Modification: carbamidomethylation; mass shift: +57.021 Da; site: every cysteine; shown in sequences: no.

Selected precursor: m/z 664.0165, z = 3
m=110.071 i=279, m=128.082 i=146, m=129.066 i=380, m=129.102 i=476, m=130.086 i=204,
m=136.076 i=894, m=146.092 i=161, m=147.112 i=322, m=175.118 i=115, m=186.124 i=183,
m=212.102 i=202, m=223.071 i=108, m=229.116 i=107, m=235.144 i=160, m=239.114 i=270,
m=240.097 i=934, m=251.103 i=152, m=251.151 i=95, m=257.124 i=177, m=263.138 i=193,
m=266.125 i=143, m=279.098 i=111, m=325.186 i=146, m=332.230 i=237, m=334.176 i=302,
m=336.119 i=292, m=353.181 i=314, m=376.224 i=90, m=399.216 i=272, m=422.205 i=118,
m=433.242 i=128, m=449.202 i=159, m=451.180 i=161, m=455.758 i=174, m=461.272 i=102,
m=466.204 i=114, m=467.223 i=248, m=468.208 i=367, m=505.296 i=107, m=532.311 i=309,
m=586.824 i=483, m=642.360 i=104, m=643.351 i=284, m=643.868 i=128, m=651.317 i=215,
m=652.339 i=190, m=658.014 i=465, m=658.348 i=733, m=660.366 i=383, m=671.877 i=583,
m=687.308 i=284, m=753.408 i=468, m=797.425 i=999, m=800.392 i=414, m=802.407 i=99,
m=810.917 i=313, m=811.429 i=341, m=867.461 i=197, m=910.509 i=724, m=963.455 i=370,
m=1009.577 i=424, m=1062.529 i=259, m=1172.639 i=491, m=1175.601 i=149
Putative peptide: QQLDYGIYVIHQAEGKK
Match confidence: almost certain, 99%
Could also be: n/a
Mods: none
Elemental formula: C90H140N24O27
Theoretical neutral mass: 1989.0320 Da
Intensity explained: 85%
Protein match: Beta-1,4-galactosyltransferase 4 (B4GALT4, O60513)
Species: Homo sapiens
Peak assignments: y1 (147.11), y3 (332.23), y4 (461.27), y5 (532.31), y6 (660.37), y7 (797.43), y7++ (399.22), y8 (910.51), y8++ (455.76), y9 (1009.58), y9++ (505.30), y10 (1172.64), y10++ (586.82), y12++ (671.88), y13++ (753.41), y14++ (810.92), y15++ (867.46), b2 (257.12), y1-H2O (129.10), y1-NH3 (130.09), y6-H2O (642.36), y14-NH3++ (802.41), b2-H2O (239.11), b2-NH3 (240.10), b3-NH3 (353.18), b4-H2O (467.22), b4-NH3 (468.21), b6-H2O (687.31), b7-H2O (800.39), b8-H2O (963.46), b9-H2O (1062.53), b10-H2O (1175.60), prec-H2O+++ (658.01), internal GK (186.12), internal LD (229.12), internal YV-CO (235.14), internal DY-CO (251.10), internal IH (251.15), internal YV (263.14), internal HQ (266.13), internal DY (279.10), internal YGI (334.18), internal DYG (336.12), internal IYV (376.22), internal GIYV (433.24), internal LDYG (449.20), internal HQAE (466.20), immonium H (110.07), immonium Y (136.08), prec-H2O+++ 13C (658.35)

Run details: The analysed material came from Homo sapiens. Digest: trypsin. Fragmentation mode: HCD.